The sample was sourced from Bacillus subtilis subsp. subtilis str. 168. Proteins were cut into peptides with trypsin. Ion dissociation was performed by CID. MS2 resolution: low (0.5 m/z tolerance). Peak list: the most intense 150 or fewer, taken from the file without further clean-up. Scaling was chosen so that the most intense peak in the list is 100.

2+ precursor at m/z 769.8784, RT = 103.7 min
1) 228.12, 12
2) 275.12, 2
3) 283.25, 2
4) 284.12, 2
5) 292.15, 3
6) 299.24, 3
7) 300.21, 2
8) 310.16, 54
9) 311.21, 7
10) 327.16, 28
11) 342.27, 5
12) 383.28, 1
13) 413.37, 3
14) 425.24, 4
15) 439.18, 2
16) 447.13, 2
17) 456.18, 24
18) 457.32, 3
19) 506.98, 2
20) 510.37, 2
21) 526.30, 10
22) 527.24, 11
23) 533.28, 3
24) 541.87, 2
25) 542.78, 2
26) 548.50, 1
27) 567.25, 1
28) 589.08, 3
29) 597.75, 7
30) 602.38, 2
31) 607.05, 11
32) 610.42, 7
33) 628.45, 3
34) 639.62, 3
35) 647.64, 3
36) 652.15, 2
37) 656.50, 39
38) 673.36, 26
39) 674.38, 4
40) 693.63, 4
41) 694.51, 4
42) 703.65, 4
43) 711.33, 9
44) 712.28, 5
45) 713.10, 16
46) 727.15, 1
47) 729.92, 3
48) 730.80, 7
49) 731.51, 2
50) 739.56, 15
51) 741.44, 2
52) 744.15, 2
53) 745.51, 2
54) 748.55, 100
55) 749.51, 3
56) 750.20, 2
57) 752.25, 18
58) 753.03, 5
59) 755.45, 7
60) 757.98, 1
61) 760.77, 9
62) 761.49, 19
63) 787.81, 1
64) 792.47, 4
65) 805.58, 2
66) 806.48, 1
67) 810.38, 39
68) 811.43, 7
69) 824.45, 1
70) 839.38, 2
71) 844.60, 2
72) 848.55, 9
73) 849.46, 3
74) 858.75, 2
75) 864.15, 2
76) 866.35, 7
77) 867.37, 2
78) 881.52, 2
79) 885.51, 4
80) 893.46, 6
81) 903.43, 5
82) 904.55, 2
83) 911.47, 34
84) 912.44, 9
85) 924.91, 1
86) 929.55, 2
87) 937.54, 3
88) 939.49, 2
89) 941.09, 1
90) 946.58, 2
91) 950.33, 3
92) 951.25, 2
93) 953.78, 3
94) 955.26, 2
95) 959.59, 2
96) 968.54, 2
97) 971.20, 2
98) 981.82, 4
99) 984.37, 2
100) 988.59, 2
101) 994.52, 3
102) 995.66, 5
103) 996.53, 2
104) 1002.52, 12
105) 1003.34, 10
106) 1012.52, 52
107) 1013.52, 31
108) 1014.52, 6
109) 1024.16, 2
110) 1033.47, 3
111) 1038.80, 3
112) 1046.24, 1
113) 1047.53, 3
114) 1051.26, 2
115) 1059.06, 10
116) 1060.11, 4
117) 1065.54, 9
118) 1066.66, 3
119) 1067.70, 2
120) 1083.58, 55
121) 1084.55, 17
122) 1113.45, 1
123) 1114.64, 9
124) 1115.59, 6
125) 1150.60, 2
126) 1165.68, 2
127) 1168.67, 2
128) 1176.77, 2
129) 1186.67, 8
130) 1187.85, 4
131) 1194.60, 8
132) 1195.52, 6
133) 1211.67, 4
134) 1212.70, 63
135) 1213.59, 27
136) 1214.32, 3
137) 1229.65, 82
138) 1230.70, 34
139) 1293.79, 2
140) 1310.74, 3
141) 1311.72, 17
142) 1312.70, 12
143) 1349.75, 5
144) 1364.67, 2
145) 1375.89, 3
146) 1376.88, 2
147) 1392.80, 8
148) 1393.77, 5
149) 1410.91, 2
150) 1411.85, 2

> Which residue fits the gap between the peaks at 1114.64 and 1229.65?
gap=115.01; residue=aspartate (D); residue mass=115.03

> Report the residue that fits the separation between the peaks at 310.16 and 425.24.
Here the gap is 115.08, a match for aspartate (D) with its residue mass of 115.03.

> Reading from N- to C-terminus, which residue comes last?
That is lysine (K).

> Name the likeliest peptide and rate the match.
#1 (carb)-AIVEATTHFTDYK - 0.85

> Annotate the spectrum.
| m/z | ion |
|---|---|
| 228.12 | b2 |
| 292.15 | y2-H2O |
| 299.24 | a3 |
| 310.16 | y2 |
| 327.16 | b3 |
| 425.24 | y3 |
| 456.18 | b4 |
| 457.32 | b4 isotope |
| 526.30 | y4 |
| 527.24 | b5 |
| 607.05 | y10++ |
| 610.42 | b6-H2O |
| 628.45 | b6 |
| 656.50 | y11++ |
| 673.36 | y5 |
| 674.38 | y5 isotope |
| 711.33 | b7-H2O |
| 712.28 | b7-H2O isotope |
| 713.10 | y12++ |
| 760.77 | prec-H2O++ |
| 792.47 | y6-H2O |
| 810.38 | y6 |
| 811.43 | y6 isotope |
| 848.55 | b8-H2O |
| 849.46 | b8-H2O isotope |
| 893.46 | y7-H2O |
| 911.47 | y7 |
| 912.44 | y7 isotope |
| 994.52 | y8-H2O |
| 1012.52 | y8 |
| 1065.54 | y9-H2O |
| 1066.66 | y9-H2O isotope |
| 1083.58 | y9 |
| 1084.55 | y9 isotope |
| 1114.64 | b10 |
| 1115.59 | b10 isotope |
| 1194.60 | y10-H2O |
| 1211.67 | b11-H2O |
| 1212.70 | y10 |
| 1213.59 | y10 isotope |
| 1229.65 | b11 |
| 1230.70 | b11 isotope |
| 1311.72 | y11 |
| 1312.70 | y11 isotope |
| 1392.80 | b12 |
| 1393.77 | b12 isotope |